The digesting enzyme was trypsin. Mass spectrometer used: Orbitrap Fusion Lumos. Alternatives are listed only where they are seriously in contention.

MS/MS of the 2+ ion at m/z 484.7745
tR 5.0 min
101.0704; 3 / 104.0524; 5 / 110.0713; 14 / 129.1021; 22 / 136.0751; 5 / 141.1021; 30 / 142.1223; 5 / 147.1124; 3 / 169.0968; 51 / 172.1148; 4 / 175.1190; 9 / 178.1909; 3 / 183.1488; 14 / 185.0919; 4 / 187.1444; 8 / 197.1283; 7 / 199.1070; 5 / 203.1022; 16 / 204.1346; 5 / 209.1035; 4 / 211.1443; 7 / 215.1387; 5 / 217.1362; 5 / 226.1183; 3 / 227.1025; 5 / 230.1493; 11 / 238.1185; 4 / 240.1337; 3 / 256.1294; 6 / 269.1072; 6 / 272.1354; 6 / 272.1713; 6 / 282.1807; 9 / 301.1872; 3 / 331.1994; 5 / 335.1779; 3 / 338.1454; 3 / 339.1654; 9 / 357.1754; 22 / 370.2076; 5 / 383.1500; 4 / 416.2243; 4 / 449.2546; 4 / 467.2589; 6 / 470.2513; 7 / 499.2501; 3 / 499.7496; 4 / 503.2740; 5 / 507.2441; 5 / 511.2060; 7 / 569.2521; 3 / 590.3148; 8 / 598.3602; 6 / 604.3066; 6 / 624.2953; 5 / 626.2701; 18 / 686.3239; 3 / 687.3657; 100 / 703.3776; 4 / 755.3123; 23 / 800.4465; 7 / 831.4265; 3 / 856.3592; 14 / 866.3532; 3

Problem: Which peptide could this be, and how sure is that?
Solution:
* APLPSATKPS (99%)

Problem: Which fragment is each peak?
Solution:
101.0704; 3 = ? / 104.0524; 5 = ? / 110.0713; 14 = ? / 129.1021; 22 = ? / 136.0751; 5 = ? / 141.1021; 30 = a2 / 142.1223; 5 = ? / 147.1124; 3 = ? / 169.0968; 51 = b2 / 172.1148; 4 = ? / 175.1190; 9 = ? / 178.1909; 3 = ? / 183.1488; 14 = PL-CO internal / 185.0919; 4 = y2-H2O / 187.1444; 8 = ? / 197.1283; 7 = ? / 199.1070; 5 = ? / 203.1022; 16 = y2 / 204.1346; 5 = ? / 209.1035; 4 = ? / 211.1443; 7 = PL internal / 215.1387; 5 = ? / 217.1362; 5 = ? / 226.1183; 3 = ? / 227.1025; 5 = ? / 230.1493; 11 = TK internal / 238.1185; 4 = PSA-H2O internal / 240.1337; 3 = ? / 256.1294; 6 = PSA internal / 269.1072; 6 = ? / 272.1354; 6 = ? / 272.1713; 6 = ? / 282.1807; 9 = b3 / 301.1872; 3 = ATK internal / 331.1994; 5 = y3 / 335.1779; 3 = y7-H2O(2+) / 338.1454; 3 = ? / 339.1654; 9 = ? / 357.1754; 22 = PSAT internal / 370.2076; 5 = ? / 383.1500; 4 = ? / 416.2243; 4 = ? / 449.2546; 4 = y9(2+) / 467.2589; 6 = ? / 470.2513; 7 = ? / 499.2501; 3 = ? / 499.7496; 4 = ? / 503.2740; 5 = ? / 507.2441; 5 = ? / 511.2060; 7 = ? / 569.2521; 3 = ? / 590.3148; 8 = y6 / 598.3602; 6 = ? / 604.3066; 6 = ? / 624.2953; 5 = ? / 626.2701; 18 = ? / 686.3239; 3 = ? / 687.3657; 100 = y7 / 703.3776; 4 = ? / 755.3123; 23 = ? / 800.4465; 7 = y8 / 831.4265; 3 = ? / 856.3592; 14 = ? / 866.3532; 3 = ?

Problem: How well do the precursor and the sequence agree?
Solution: The theoretical value, m/z 484.7742, yields a relative error of +0.6 ppm.

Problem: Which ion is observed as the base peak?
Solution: mz=687.3657; ion=y7; description=the last 7 residues (PSATKPS), charge 1+

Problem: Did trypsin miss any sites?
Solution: No, none.